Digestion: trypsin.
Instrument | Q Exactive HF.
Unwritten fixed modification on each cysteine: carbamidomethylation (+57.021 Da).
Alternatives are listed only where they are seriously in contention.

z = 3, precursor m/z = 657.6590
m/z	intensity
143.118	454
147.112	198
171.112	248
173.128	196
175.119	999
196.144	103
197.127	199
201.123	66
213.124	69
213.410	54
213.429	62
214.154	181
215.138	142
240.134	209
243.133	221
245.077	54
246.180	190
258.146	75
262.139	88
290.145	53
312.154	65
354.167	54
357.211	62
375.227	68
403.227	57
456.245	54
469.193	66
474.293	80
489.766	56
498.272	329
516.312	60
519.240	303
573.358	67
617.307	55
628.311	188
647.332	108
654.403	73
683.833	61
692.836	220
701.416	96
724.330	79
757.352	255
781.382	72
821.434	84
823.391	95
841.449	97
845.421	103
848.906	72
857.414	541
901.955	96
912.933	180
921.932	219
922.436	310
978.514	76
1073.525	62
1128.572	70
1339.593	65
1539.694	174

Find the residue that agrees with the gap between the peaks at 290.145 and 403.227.
For a gap of 113.082, the match is leucine or isoleucine (L/I), with residue mass 113.084.

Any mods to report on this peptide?
No, nothing to report.

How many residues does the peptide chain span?
The peptide has 16 residues.

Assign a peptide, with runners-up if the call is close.
KESIEEMEHADRLIDR (99%)

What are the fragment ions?
175.119 → y1
857.414 → y14++
498.272 → y8++
922.436 → y15++ M+1
757.352 → y12++
243.133 → int IE
692.836 → y11++
921.932 → y15++
240.134 → b2-H2O
173.128 → int SI-CO
628.311 → y10++
912.933 → y15-H2O++
215.138 → int IE-CO
841.449 → y7-NH3
978.514 → y8-NH3
258.146 → b2
654.403 → y5-H2O
848.906 → y14-NH3++
201.123 → int SI
683.833 → y11-H2O++
516.312 → y4
403.227 → y3
290.145 → y2

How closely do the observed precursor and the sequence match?
Since the calculated m/z is 657.6582, the error works out to +1.2 ppm.

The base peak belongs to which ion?
For m/z 175.119, the assignment is y1: the last residue (R), charge 1+.

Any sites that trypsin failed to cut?
2: after K1 and R12.

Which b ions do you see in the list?
b2.